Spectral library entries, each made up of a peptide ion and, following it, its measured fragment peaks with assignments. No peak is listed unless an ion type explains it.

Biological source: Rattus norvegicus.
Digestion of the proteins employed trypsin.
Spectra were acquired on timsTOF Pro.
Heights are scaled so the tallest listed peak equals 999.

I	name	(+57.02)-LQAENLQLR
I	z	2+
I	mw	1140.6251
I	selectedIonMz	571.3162
288.207, 70 [y2]
299.171, 232 [b2]
428.213, 56 [int(AENL)]
443.181, 56 [int(QAEN)]
477.255, 51 [y8-H2O^2]
499.247, 51 [b4]
562.801, 58 [parent-NH3^2]
626.368, 57 [y5-NH3]
643.382, 237 [y5]
754.421, 72 [y6-H2O]
772.416, 393 [y6]
843.458, 999 [y7]
954.511, 84 [y8-NH3]
971.513, 526 [y8]
Confidence: 85%

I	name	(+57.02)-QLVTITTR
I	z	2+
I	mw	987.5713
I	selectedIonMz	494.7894
271.174, 107 [a2]
282.141, 80 [b2-NH3]
296.175, 21 [y5^2]
299.167, 22 [b2]
316.186, 24 [int(TIT)]
360.186, 58 [y3-NH3]
377.210, 126 [y3]
381.212, 35 [b3-NH3]
415.252, 27 [int(VTIT)]
472.278, 25 [y4-H2O]
481.273, 37 [b4-H2O]
485.786, 409 [parent-H2O^2]
490.293, 202 [y4]
573.329, 82 [y5-H2O]
591.341, 999 [y5]
594.349, 22 [b5-H2O]
672.396, 18 [y6-H2O]
673.381, 20 [y6-NH3]
690.407, 743 [y6]
803.492, 109 [y7]
Confidence: 85%

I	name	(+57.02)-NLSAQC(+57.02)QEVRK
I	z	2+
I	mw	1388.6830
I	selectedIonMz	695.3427
256.176, 101 [int(VR)]
257.159, 412 [a2]
268.126, 96 [b2-NH3]
285.151, 197 [b2]
303.208, 88 [y2]
425.211, 171 [b4-H2O]
443.218, 87 [b4]
501.242, 107 [y8-NH3^2]
509.753, 107 [y8^2]
531.320, 194 [y4]
544.756, 124 [y9-NH3^2]
553.270, 502 [y9^2]
609.807, 124 [y10^2]
659.374, 191 [y5]
686.321, 139 [parent-H2O^2]
686.832, 770 [parent-NH3^2]
819.404, 560 [y6]
947.462, 340 [y7]
1018.495, 468 [y8]
1087.531, 78 [y9-H2O]
1088.501, 162 [y9-NH3]
1105.532, 999 [y9]
Confidence: 85%